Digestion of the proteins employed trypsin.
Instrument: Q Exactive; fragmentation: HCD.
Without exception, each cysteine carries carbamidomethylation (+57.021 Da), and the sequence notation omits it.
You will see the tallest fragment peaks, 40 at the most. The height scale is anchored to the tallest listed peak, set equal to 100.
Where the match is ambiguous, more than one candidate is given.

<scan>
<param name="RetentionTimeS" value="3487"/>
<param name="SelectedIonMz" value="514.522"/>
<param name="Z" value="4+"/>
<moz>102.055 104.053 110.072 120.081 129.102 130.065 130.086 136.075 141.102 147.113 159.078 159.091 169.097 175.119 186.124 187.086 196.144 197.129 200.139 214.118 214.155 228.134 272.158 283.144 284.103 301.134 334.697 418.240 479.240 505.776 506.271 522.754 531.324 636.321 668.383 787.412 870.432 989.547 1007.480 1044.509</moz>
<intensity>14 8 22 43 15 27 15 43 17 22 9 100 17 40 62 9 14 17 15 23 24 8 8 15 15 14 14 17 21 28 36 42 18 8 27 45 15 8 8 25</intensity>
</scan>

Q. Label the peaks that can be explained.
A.
- Imm-H, 110.072
- int. TG, 159.078
- Imm-W, 159.091
- y1, 175.119
- a2, 186.124
- int. NL-CO, 200.139
- b2, 214.118
- int. NL, 228.134
- int. TGI, 272.158
- y5^2, 334.697
- y3, 418.240
- y8^2, 479.240
- y9^2, 522.754
- y4, 531.324
- y11^2, 636.321
- y5, 668.383
- y7, 870.432
- y9, 1044.509

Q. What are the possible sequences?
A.
1. NVTGILWNLSSSDHLKDR - high

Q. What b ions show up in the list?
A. b2.